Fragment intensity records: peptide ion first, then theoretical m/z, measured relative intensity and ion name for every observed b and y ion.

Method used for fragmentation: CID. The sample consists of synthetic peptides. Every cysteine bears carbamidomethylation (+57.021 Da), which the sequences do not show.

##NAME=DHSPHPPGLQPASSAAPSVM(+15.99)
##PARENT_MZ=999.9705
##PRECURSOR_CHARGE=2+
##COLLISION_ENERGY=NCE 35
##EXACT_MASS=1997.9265
m/e  I  label
340.125  28  b3
352.154  11  y3
437.178  9  b4
449.206  606  y4
520.244  109  y5
574.237  147  b5
582.283  10  b11++
591.281  19  y6
617.802  10  b12++
661.318  13  b13++
671.290  10  b6
678.313  20  y7
704.834  12  b14++
740.352  52  b15++
765.345  27  y8
768.342  35  b7
775.871  407  b16++
824.397  87  b17++
825.364  18  b8
830.412  62  y17++
836.382  9  y9
867.913  87  b18++
873.928  207  y18++
917.448  695  b19++
933.435  275  y10
938.448  70  b9
942.457  267  y19++
1061.493  26  y11
1066.506  313  b10
1163.559  8  b11
1174.577  4  y12
1231.599  9  y13
1234.596  77  b12
1321.628  38  b13
1328.651  23  y14
1408.660  32  b14
1425.704  364  y15
1479.698  169  b15
1550.735  999  b16
1562.763  13  y16
1647.787  1  b17
1659.816  47  y17
1734.819  3  b18
1746.848  26  y18
1833.888  6  b19

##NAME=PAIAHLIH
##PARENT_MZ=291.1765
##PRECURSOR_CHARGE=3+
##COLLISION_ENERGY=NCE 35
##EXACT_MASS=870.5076
m/e  I  label
156.077  380  y1
169.097  114  b2
191.626  30  y3++
245.642  530  b5++
260.156  251  y4++
269.161  150  y2
282.181  87  b3
295.674  150  y5++
302.184  67  b6++
352.216  584  y6++
353.218  179  b4
358.726  15  b7++
382.245  373  y3
387.735  999  y7++
490.277  59  b5
519.304  48  y4
590.341  28  y5
603.361  2  b6
703.425  1  y6

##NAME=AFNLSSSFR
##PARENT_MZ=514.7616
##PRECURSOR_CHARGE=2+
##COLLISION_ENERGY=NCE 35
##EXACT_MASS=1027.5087
m/e  I  label
175.119  20  y1
219.113  148  b2
248.629  1  y4++
292.145  2  y5++
322.187  71  y2
333.156  247  b3
348.687  2  y6++
405.709  140  y7++
409.219  138  y3
446.240  424  b4
479.243  52  y8++
496.251  537  y4
533.272  141  b5
583.283  999  y5
620.304  47  b6
696.367  268  y6
707.336  23  b7
810.410  596  y7
854.404  16  b8
957.479  3  y8

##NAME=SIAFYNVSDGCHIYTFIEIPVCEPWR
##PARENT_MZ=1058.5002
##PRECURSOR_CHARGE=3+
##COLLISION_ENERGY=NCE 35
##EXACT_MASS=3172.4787
m/e  I  label
374.166  10  y5++
419.229  8  b4
423.700  9  y6++
458.251  23  y3
472.226  50  y7++
528.768  29  y8++
582.292  5  b5
587.294  22  y4
593.290  8  y9++
649.832  33  y10++
676.290  17  b12++
696.335  9  b6
723.366  17  y11++
747.324  65  y5
773.890  20  y12++
795.404  37  b7
814.364  41  b14++
846.393  59  y6
855.421  84  y13++
864.888  36  b15++
882.436  35  b8
938.422  79  b16++
943.445  999  y7
980.493  57  y15++
994.964  189  b17++
997.463  60  b9
1060.508  4  y16++
1089.019  21  y17++
1116.027  427  b19++
1146.532  43  y18++
1164.554  4  b20++
1185.572  149  y9
1190.048  36  y19++
1214.088  23  b21++
1214.515  50  b11
1239.583  31  y20++
1294.103  64  b22++
1296.604  46  y21++
1298.656  69  y10
1351.574  14  b12
1358.625  82  b23++
1378.136  39  y22++
1407.151  28  b24++
1445.725  35  y11
1451.670  31  y23++
1464.658  51  b13
1487.189  14  y24++
1543.731  8  y25++
1546.772  16  y12
1627.721  52  b14
1709.836  8  y13
1728.769  22  b15
1959.979  16  y15
1988.921  9  b17

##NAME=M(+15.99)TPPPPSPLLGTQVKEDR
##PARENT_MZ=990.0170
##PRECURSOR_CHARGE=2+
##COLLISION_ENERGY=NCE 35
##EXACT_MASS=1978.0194
m/e  I  label
290.146  1  y2
346.143  1  b3
419.188  3  y3
443.196  2  b4
523.285  1  y9++
540.249  1  b5
547.283  7  y4
628.354  2  y11++
646.352  4  y5
720.396  4  y13++
724.333  3  b7
768.923  121  y14++
774.410  3  y6
817.449  47  y15++
821.386  1  b8
845.448  2  b16++
865.975  999  y16++
875.458  4  y7
902.961  2  b17++
916.499  11  y17++
932.480  17  y8
934.470  7  b9
1045.564  7  y9
1047.554  4  b10
1104.576  1  b11
1158.648  2  y10
1205.623  1  b12
1255.700  28  y11
1333.682  2  b13
1342.733  4  y12
1432.750  4  b14
1439.785  15  y13
1536.838  33  y14
1560.845  2  b15
1633.891  38  y15
1689.888  2  b16
1730.944  8  y16
1804.915  10  b17
1831.991  1  y17

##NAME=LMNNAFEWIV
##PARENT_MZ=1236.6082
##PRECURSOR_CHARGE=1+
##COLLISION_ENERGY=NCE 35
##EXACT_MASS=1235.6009
m/e  I  label
417.250  1  y3
473.218  5  b4
544.255  25  b5
546.292  5  y4
691.323  29  b6
693.361  11  y5
764.398  29  y6
820.366  56  b7
878.441  21  y7
992.484  13  y8
1006.445  258  b8
1119.529  999  b9
1123.524  13  y9